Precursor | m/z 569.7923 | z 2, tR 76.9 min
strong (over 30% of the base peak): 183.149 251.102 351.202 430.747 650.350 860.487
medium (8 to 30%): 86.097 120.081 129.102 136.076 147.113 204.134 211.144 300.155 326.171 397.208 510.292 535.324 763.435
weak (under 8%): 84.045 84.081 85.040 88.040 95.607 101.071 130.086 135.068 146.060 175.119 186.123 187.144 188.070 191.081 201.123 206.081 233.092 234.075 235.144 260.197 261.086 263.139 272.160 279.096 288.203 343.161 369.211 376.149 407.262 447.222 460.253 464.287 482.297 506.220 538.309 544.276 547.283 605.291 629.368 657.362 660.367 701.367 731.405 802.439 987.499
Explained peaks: 84.081: Imm-K-NH3; 86.097: Imm-L/I; 88.040: a1; 120.081: Imm-F; 129.102: y1-H2O; 130.086: y1-NH3; 136.076: Imm-Y; 147.113: y1; 183.149: internal-PI-CO; 186.123: y2-H2O; 204.134: y2; 211.144: internal-PI; 251.102: a2; 261.086: b2-H2O; 279.096: b2; 300.155: internal-IDA; 326.171: internal-PID; 351.202: y3; 376.149: b3; 397.208: internal-PIDA; 430.747: y8 2+; 447.222: internal-DAIF; 464.287: y4; 510.292: internal-PIDAI; 535.324: y5; 650.350: y6; 657.362: internal-PIDAIF; 763.435: y7; 860.487: y8
Peptide call: DYPIDAIFGK (0.99)
Monoisotopic mass: 1137.5706 Da
Error: -0.5 ppm
Explained intensity: 85%
Bonds covered: 8 of 9
Protein match: Ppic-type ppiase domain protein (PBR_2816, D8DZV5)
Taxon: Segatella baroniae
Measured neutral mass: 1137.570 Da
Residues the ladder does not order: D1-Y2
Looks chimeric with: VYLNDITGQYMFIK (3+), giving 260.197: y2; 263.139: b2; 407.262: y3; 538.309: y4; 605.291: b5; 701.367: y5; 987.499: y8

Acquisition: Taxon: Segatella baroniae B14. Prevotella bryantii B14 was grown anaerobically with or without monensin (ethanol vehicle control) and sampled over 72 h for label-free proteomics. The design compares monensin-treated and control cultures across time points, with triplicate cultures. Recorded for this sample: strain: B14; material: cells; medium: M2-B. Proteins were subjected to digestion with trypsin. Setup: Q Exactive HF, HCD.